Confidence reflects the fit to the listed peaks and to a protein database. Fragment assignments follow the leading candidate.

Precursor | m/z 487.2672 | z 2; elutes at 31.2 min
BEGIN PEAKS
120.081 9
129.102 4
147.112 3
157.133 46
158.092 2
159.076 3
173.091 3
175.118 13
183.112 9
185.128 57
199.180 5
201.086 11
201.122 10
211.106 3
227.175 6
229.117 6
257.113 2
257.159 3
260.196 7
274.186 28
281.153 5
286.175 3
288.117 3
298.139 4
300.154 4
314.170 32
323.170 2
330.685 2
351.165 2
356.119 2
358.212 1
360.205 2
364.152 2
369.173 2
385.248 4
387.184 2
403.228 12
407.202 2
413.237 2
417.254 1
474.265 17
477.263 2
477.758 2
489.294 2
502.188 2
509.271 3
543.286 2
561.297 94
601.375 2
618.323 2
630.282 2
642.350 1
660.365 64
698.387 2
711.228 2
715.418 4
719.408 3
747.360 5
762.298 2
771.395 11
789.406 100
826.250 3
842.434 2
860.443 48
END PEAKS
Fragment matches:
175.118: y_1 +R
274.186: y_2 +V
403.228: y_3 +E
474.265: y_4 +A
561.297: y_5 +S
281.153: y_5(2+)
660.365: y_6 +V
330.685: y_6(2+)
789.406: y_7 +E
860.443: y_8 +A
185.128: b_2 +LA
314.170: b_3 +E
413.237: b_4 +V
158.092: y_1-17
257.159: y_2-17
543.286: y_5-18
642.350: y_6-18
771.395: y_7-18
842.434: y_8-18
157.133: a_2
286.175: a_3
159.076: internal SA
173.091: internal AE-28
201.086: internal AE
201.122: internal EV-28
211.106: internal EV-18
229.117: internal EV
288.117: internal SAE
300.154: internal AEV
387.184: internal AEVS
Assignment: LAEVSAEVR
Estimated confidence: very strong
Mods: none | Calculated monoisotopic mass: 972.5240 Da | Observed mass: 972.520 Da | Order not fixed by the main ion series: none

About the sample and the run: Sample from Homo sapiens. Fragmentation | HCD.